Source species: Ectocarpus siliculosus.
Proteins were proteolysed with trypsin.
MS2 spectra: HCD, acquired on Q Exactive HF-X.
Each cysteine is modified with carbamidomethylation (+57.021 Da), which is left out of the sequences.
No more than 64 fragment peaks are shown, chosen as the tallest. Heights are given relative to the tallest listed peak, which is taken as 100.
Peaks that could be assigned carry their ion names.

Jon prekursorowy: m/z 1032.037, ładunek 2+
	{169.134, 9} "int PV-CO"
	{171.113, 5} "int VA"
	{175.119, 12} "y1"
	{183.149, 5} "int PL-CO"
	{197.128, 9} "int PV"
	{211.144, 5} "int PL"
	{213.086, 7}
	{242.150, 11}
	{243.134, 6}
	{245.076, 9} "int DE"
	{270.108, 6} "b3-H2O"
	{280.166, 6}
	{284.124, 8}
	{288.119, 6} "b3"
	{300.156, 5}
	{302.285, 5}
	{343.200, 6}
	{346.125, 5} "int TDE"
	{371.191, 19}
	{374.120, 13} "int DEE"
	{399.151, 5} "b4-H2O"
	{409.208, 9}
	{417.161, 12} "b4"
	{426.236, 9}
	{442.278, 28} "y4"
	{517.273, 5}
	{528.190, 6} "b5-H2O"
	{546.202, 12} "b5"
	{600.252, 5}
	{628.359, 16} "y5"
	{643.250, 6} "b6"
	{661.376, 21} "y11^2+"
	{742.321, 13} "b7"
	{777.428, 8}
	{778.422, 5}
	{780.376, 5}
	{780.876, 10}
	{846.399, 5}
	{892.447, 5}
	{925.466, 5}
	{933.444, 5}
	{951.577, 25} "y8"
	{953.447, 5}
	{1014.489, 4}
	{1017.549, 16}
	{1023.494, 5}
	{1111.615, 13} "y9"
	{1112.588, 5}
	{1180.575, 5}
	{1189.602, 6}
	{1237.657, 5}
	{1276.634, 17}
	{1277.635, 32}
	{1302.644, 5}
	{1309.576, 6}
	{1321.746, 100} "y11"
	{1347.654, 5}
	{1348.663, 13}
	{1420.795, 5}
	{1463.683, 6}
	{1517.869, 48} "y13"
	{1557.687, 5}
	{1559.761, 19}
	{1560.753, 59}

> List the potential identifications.
* ATDEEPVPLCPLLWPVAR - confident

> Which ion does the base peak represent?
The signal at m/z 1321.746 corresponds to y11, namely the last 11 residues (PLCPLLWPVAR), charge 1+.

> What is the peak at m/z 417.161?
m/z 417.161 is assigned as b4, that is, the first 4 residues (ATDE), charge 1+.

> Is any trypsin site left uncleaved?
No missed cleavages.

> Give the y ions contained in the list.
y1, y4, y5, y8, y9, y11 and y13.